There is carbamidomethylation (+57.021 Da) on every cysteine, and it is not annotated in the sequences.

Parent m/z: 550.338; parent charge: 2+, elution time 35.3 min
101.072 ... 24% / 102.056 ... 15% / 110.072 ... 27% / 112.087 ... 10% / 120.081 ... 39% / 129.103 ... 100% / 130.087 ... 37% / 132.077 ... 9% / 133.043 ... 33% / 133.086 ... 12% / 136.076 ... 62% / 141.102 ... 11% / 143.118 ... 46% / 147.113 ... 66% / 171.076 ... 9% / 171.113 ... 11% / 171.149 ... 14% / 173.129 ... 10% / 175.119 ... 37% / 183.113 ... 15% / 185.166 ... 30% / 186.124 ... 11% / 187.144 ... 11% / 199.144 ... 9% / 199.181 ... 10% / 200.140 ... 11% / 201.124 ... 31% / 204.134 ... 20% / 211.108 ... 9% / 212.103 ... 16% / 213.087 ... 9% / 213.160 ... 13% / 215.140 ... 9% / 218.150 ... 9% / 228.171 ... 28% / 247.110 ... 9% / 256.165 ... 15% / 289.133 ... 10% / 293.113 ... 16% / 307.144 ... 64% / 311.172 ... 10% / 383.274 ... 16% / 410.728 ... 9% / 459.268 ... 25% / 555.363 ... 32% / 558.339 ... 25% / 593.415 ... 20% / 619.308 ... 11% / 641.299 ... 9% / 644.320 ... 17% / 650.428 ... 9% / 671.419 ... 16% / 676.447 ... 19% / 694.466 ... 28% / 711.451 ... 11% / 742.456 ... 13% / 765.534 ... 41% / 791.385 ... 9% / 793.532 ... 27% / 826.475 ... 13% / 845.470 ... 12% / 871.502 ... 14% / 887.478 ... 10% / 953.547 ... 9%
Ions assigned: 147.11 [y1 +K], 307.14 [y2 +C], 383.27 [b3 +RIL], 593.42 [b5 +PL], 694.47 [b6 +T], 793.53 [b7 +V], 129.10 [y1-H2O], 130.09 [y1-NH3], 289.13 [y2-H2O], 676.45 [b6-H2O], 765.53 [a7], 112.09 [Imm-R-NH3], 133.04 [Imm-C(cam)]
Suggested sequence: RILPLTVCK
Certainty: high, 99%
PTMs: only the fixed ones; Calculated mass: 1098.6583 Da; Backbone bonds with an ion: 5 of 8; Protein match: Complement component C7 (C7, P10643); Protein positions: 736-744; Precursor neutral mass: 1098.661 Da; Order taken from the database: R1-L3, P4-L5

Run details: Species in the dataset: Homo sapiens and Mus musculus. Conditions of this sample: strain: AsPC-1 (pancreatic cancer cell line); material: exosomes from cell culture supernatant; extract: sequential ultracentrifugation, tryptic digest. Protease for the digest: trypsin. Fragmentation = HCD.